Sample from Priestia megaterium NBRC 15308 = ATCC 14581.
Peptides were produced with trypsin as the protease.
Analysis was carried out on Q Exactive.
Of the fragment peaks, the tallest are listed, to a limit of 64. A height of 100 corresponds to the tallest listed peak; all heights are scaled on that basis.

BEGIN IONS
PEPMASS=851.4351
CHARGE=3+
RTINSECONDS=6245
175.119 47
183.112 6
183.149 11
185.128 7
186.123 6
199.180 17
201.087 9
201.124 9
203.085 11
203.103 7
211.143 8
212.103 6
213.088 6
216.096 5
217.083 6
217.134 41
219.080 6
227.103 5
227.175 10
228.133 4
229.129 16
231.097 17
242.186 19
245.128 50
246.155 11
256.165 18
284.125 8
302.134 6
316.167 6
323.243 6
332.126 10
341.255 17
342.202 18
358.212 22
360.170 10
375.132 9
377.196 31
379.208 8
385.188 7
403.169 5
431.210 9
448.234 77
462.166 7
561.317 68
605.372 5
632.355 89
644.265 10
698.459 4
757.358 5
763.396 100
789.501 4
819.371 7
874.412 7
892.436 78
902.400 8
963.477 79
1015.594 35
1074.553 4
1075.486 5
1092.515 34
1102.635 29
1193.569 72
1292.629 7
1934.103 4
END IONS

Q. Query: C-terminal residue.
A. Arginine, written R.

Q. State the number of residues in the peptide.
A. The peptide has 24 residues.

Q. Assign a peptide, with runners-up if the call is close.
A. LKVPFISAGMDTVTEAEMAIAMAR
Confidence: 0.99
Runners-up: none close

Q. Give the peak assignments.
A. y(7)+ (763.396), y(6)+ (632.355), y(9)+ (963.477), y(8)+ (892.436), y(4)+ (448.234), y(11)+ (1193.569), y(5)+ (561.317), internal PF (245.128), y(1)+ (175.119), internal PF-CO (217.134), y(10)+ (1092.515), y(3)+ (377.196), internal PFI (358.212), b(2)+ (242.186), internal AIA (256.165), b(3)+ (341.255), internal TE (231.097), y(2)-NH3+ (229.129), internal MA (203.085), y(2)+ (246.155), y(3)-NH3+ (360.170), internal AEM (332.126), internal EA (201.087), y(4)-NH3+ (431.210), internal IS (201.124), internal AGMD (375.132), internal TEA-H2O (284.125), b(4)-NH3++ (211.143), internal AI (185.128), internal TE-CO (203.103), y(12)+ (1292.629), internal IS-H2O (183.112), internal TEA (302.134), internal MAI (316.167), b(3)-H2O+ (323.243), internal DT (217.083), internal TE-H2O (213.088), internal SAG (216.096), y(10)-NH3+ (1075.486), b(6)+ (698.459)
Likely also present: LLDMQSPELAIIFGR/2 at m/z 851.96, with b(2)+ (227.175), b(3)+ (342.202), y(3)+ (379.208), y(5)+ (605.372), y(7)+ (789.501), y(9)+ (1015.594)